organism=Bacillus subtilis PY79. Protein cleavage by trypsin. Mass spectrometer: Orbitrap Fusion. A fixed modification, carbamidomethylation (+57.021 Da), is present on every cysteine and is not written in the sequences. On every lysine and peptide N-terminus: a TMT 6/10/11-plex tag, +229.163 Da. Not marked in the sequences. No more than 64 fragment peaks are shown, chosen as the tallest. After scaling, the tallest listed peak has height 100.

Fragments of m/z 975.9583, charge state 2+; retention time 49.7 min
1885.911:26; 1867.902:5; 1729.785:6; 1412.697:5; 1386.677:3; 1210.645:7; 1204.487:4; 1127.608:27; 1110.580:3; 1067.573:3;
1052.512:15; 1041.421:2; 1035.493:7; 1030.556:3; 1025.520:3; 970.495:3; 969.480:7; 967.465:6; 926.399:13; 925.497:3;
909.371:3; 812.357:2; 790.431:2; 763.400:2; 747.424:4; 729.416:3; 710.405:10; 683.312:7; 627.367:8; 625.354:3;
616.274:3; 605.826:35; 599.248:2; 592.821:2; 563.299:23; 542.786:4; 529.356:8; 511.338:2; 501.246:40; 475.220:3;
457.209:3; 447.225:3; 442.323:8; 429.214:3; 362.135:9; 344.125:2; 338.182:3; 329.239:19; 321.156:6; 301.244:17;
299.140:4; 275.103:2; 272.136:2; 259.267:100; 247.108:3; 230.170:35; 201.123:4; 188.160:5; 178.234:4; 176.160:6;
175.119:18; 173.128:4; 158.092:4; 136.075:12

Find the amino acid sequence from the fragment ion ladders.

Precursor at m/z 975.9583 and 2+, hence neutral mass 1949.902 Da.

Reading from the C-terminal end, the y series starts at water plus a proton (19.018):
y1 175.119: +156.101 = R
y? 683.312: +508.193 = a gap, left open
y? 812.357: +129.045 = E
y? 926.399: +114.042 = N
y? 1041.421: +115.022 = D
y? 1204.487: +163.066 = Y
Mass difference, last y ion to MH+: 746.42 = a gap, left open

Take a proton (1.007) as the start and read the b series from the N-terminus:
b1 329.239: +328.232 = V with the terminal +229.16
b2 442.323: +113.084 = L/I
b3 529.356: +87.033 = S
b? 747.424: +218.068 = a gap (could be A + M(+15.99), or M + S, in either order)
b? 1025.520: +278.096 = a gap (could be D + Y, or F + M, in either order)

Together the steps give VLS[218.068]YDNE[508.193]R, with each open stretch written as its mass. I and L are not distinguished.

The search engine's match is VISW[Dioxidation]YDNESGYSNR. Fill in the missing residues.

The gap of 218.068 is W[Dioxidation], calculated 218.069.
The gap of 508.193 is SGYSN, calculated 508.192.
The whole peptide comes to 1949.896 Da, against 1949.902 measured.

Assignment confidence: 0.90
Peak identities:
y_1	175.119
y_6	683.312
y_7	812.357
y_8	926.399
y_9	1041.421
y_10	1204.487
b_1	329.239
b_2	442.323
b_3	529.356
b_4	747.424
b_6	1025.520
y_1-NH3	158.092
y_2-NH3	272.136
y_8-NH3	909.371
b_4-H2O	729.416
a_1	301.244
imm Y	136.075
cleaved tag	230.170